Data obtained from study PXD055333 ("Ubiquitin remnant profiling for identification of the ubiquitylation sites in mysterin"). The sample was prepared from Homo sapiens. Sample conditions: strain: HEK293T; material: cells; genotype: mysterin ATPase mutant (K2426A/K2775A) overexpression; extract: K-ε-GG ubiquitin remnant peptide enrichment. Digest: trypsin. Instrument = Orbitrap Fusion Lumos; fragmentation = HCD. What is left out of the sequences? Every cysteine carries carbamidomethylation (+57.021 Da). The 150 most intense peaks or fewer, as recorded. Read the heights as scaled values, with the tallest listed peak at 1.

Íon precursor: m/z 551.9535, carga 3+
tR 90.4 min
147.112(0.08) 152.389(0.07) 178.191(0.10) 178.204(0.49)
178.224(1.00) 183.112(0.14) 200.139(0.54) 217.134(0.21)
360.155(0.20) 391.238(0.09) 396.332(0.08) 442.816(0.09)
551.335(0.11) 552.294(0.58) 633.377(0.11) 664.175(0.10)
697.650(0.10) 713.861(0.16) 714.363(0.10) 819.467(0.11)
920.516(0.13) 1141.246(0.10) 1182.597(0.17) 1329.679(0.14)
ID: NLPFDFTWK(gg)MLK
Probability: 99%
Competing matches: -
Formula: C79H116N18O19S | Calculated mass: 1652.8385 Da | Precursor mass error: +0.1 ppm | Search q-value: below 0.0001 | Source protein: Heterogeneous nuclear ribonucleoprotein M (HNRNPM, P52272) | Location: 659-670 | Organism: Homo sapiens | Residues the ladder does not order: N1-L2, D5-F6, M10-L11
Fragment annotation: y1 (147.11) | y3 (391.24) | y4 (633.38) | y5 (819.47) | y6 (920.52) | y8 (1182.60) | y9 (1329.68) | y10²⁺ (713.86) | a2 (200.14) | int PFD (360.16) | y10²⁺ isotope (714.36)